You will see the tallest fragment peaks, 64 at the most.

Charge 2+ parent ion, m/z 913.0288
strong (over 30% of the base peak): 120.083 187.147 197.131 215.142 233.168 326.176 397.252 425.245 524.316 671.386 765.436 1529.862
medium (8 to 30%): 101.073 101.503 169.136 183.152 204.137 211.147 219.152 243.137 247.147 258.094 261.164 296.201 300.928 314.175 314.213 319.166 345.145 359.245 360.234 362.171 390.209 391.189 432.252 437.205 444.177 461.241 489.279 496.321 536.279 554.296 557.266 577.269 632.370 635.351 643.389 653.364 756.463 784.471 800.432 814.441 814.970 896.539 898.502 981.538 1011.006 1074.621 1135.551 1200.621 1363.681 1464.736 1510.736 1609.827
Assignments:
- y1 +K[+57.0215], 204.137
- y2 +D, 319.166
- y3 +L, 432.252
- y5 +TV, 632.370
- y9, 1074.621
- y14, 1529.862
- y14 2+, 765.436
- y15 2+ +V, 814.970
- b2 +VP, 197.131
- b3 +V, 296.201
- b10, 981.538
- a2, 169.136
- int. LVT, 314.213
Top candidate: VPVPTGSLTELVTVLDK[+57.0215], less likely or VPVPTGSLTELVTVLD[+57.0215]K, less likely
The doubt is over which residue is modified.

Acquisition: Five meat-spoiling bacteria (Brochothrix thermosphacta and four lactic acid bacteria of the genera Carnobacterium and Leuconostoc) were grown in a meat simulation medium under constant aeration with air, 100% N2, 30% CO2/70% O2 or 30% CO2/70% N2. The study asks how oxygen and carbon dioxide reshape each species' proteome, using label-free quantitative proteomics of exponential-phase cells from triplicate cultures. Experimental condition: material: bacterial cells; medium: meat simulation medium; time: exponential growth phase. Peptides were produced with trypsin as the protease. MS instrument: Q Exactive HF-X | fragmentation: HCD.